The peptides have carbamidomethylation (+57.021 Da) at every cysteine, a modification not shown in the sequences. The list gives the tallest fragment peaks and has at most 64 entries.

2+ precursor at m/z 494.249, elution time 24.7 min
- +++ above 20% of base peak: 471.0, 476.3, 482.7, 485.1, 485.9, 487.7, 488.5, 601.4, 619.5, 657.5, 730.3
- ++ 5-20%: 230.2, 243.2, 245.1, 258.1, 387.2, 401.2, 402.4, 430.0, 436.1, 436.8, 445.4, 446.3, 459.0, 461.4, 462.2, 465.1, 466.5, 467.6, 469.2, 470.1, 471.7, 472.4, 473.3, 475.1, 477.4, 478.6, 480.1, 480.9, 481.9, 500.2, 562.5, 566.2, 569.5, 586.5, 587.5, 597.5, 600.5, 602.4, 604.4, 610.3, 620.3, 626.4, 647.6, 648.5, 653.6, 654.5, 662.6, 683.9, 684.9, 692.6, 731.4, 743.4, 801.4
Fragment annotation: 245.1: y2, 401.2: y3, 500.2: y4, 601.4: y5, 730.3: y6, 801.4: y7, 258.1: b2, 387.2: b3, 743.4: b6, 230.2: a2, 485.1: precursor-18^2, 402.4: y3 isotope, 731.4: y6 isotope
Proposed peptides:
#1 WAETVRPE (99%)
Elemental formula: C44H66N12O14 | Monoisotopic mass: 986.4821 Da | Backbone bonds with an ion: 6 of 7 | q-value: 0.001 | Observed mass: 986.483 Da | Termini: one end was not made by the enzyme | Order taken from the database: P7-E8

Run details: Mass spectrometer Orbitrap Fusion ETD, fragmentation CID. Fragment m/z values are accurate only to about 0.5. Origin: chemical peptide synthesis.